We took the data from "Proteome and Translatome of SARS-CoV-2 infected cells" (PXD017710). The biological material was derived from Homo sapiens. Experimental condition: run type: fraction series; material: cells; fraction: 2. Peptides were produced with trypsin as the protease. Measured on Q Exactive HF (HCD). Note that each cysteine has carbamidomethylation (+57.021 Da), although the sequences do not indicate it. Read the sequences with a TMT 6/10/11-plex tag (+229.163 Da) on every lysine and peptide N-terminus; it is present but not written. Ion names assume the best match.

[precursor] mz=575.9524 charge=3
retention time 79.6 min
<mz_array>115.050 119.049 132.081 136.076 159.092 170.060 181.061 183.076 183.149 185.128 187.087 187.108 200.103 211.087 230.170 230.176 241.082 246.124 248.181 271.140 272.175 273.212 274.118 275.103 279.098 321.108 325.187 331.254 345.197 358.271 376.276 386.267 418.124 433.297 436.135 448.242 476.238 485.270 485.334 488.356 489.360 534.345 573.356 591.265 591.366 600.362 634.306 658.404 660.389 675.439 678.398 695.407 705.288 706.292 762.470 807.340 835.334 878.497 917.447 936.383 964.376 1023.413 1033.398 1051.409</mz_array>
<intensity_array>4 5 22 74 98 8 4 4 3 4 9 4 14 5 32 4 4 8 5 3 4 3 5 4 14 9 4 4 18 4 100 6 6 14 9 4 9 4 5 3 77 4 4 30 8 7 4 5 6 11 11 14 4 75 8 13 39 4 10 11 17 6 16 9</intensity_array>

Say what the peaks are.
376.276 = y1, 489.360 = y2, 675.439 = y3, 762.470 = y4, 345.197 = b1, 476.238 = b2, 591.265 = b3, 706.292 = b4, 835.334 = b5, 964.376 = b6, 1051.409 = b7, 1033.398 = b7-H2O, 448.242 = a2, 807.340 = a5, 936.383 = a6, 1023.413 = a7, 246.124 = internal-SW-CO, 274.118 = internal-SW, 159.092 = immonium W, 230.170 = whole tag

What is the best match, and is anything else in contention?
DMDDEESWIK
Match probability: 99%

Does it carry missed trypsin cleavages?
No missed sites.

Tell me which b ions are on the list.
b1, b2, b3, b4, b5, b6 and b7.